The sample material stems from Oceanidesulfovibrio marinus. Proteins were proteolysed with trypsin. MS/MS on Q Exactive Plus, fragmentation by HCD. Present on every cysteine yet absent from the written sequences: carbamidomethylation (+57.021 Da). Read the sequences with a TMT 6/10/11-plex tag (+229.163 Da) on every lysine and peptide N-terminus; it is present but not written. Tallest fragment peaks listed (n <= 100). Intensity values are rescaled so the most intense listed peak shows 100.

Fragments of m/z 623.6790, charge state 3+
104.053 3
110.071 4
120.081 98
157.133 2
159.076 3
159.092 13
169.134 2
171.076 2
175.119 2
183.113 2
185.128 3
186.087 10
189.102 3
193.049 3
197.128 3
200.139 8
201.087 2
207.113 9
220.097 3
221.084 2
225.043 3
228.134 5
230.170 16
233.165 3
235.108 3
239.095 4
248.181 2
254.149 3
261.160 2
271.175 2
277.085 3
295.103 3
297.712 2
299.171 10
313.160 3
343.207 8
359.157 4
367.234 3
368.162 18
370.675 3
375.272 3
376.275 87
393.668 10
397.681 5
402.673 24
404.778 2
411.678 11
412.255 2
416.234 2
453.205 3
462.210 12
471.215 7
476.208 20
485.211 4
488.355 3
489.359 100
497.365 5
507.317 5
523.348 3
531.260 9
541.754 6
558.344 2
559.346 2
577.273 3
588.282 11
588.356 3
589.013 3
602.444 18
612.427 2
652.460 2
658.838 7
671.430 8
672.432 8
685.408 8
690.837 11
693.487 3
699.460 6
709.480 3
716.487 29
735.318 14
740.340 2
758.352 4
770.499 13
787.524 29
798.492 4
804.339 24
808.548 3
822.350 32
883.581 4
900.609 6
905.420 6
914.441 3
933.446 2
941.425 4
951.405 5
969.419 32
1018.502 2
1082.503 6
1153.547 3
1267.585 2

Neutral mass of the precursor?
Taking the proton mass 1.00728 off the m/z and then multiplying by 3 gives 1868.015 Da.

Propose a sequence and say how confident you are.
1. GEDGM(ox)SFIANLLK - confident

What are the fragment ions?
- 104.053: M immonium
- 120.081: F immonium
- 157.133: internal IA-CO
- 185.128: internal IA
- 186.087: internal AN
- 200.139: internal NL-CO
- 207.113: internal SF-CO
- 228.134: internal NL
- 230.170: whole tag
- 233.165: internal FI-CO
- 235.108: internal SF
- 261.160: internal FI
- 299.171: internal IAN
- 376.275: y(1)
- 412.255: internal IANL
- 416.234: b(2)
- 489.359: y(2)
- 531.260: b(3)
- 559.346: y(8)-NH3++
- 588.282: b(4)
- 602.444: y(3)
- 699.460: y(4)-NH3
- 716.487: y(4)
- 735.318: b(5)
- 758.352: b(6)-CH4SO
- 770.499: y(5)-NH3
- 787.524: y(5)
- 804.339: b(6)-H2O
- 822.350: b(6)
- 883.581: y(6)-NH3
- 900.609: y(6)
- 905.420: b(7)-CH4SO
- 941.425: a(7)
- 951.405: b(7)-H2O
- 969.419: b(7)
- 1018.502: b(8)-CH4SO
- 1082.503: b(8)
- 1153.547: b(9)
- 1267.585: b(10)

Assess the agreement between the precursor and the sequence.
Referenced to the computed m/z of 623.6779, the error is +1.7 ppm.